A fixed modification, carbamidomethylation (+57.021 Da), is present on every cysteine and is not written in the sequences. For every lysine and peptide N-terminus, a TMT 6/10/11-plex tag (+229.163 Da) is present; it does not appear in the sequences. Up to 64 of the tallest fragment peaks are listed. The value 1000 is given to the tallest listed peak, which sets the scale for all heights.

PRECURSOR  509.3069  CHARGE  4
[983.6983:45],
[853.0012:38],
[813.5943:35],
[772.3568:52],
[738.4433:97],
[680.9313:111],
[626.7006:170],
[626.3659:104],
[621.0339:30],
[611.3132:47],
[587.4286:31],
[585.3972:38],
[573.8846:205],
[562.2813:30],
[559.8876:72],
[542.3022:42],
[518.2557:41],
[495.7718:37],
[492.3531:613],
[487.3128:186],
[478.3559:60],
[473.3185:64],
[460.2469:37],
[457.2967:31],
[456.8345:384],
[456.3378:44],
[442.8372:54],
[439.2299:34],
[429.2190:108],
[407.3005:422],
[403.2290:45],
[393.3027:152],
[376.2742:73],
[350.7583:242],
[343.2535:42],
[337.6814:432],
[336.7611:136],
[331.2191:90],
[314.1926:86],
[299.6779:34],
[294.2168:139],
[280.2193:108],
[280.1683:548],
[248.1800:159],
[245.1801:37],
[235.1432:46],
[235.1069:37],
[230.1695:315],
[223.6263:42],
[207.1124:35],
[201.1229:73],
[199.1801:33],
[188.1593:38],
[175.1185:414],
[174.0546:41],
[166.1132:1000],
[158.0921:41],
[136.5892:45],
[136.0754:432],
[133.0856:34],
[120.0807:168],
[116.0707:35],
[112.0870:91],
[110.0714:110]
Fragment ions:
y1+: 175.1185
y2+: 331.2191
y2++: 166.1132
y3++: 223.6263
y4++: 280.1683
y5++: 337.6814
y10++: 611.3132
b1+: 587.4286
b1++: 294.2168
b2++: 350.7583
b3+: 813.5943
b3++: 407.3005
b4++: 456.8345
b5+: 983.6983
b5++: 492.3531
b6++: 573.8846
b8++: 680.9313
b9++: 738.4433
y1-NH3+: 158.0921
y2-NH3+: 314.1926
y3-NH3+: 429.2190
y4-NH3+: 542.3022
y6-NH3+: 772.3568
internal AY-CO: 207.1124
internal AY: 235.1069
immonium R-NH3: 112.0870
immonium Y: 136.0754
tag ion: 230.1695
Ranked matches:
1. KLIVAYVDDLDRR: 99%
PTMs: only the fixed ones; Intensity explained: 71%; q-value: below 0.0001; Neutral mass: 2033.198 Da

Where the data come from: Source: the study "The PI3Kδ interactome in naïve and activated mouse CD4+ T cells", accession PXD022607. The sample is from Mus musculus. Sample conditions: material: CD4+ T cell blasts; extract: streptavidin affinity purification; mixed: p110δ-AviTag vs control pull-down, unstimulated vs TCR-stimulated. Peptides were generated by digestion with trypsin. Fragmentation: HCD; instrument: Q Exactive Plus.